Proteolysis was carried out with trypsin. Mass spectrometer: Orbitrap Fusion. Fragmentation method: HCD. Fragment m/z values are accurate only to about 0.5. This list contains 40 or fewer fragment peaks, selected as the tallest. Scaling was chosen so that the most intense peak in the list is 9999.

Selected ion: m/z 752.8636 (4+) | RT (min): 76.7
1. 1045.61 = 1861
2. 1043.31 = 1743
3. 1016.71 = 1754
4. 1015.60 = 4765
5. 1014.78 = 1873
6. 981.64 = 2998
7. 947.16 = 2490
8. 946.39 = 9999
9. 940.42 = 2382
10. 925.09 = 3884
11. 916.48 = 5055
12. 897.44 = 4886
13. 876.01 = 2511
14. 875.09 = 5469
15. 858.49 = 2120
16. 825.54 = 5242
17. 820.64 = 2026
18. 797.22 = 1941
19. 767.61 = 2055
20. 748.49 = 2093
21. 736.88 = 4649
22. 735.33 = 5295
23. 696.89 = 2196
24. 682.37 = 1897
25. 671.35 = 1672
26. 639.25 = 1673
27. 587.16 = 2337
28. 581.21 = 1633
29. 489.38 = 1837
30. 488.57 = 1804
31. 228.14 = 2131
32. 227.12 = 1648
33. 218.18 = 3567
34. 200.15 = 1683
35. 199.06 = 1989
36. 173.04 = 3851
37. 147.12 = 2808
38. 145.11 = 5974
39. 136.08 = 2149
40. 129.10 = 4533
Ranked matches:
  TAM(ox)DDAWLKLVVDQEDADGRFATPEAK | 0.98
PTMs: oxidation on M3
Elemental formula: C130H202N34O46S
Precursor mass error: +0.7 ppm
Explained intensity: 44%
Stretches of unproven order: T1-A2, A6-L10, D13-E15, D16-E25
Annotation: 147.12 is y(1), 218.18 is y(2), 639.25 is y(12)^2, 825.54 is y(15)^2, 875.09 is y(16)^2, 820.64 is y(22)^3, 897.44 is y(24)^3, 946.39 is y(25)^3, 173.04 is b(2), 581.21 is b(10)^2, 129.10 is y(1)-H2O, 145.11 is a(2), 748.49 is precursor-H2O^4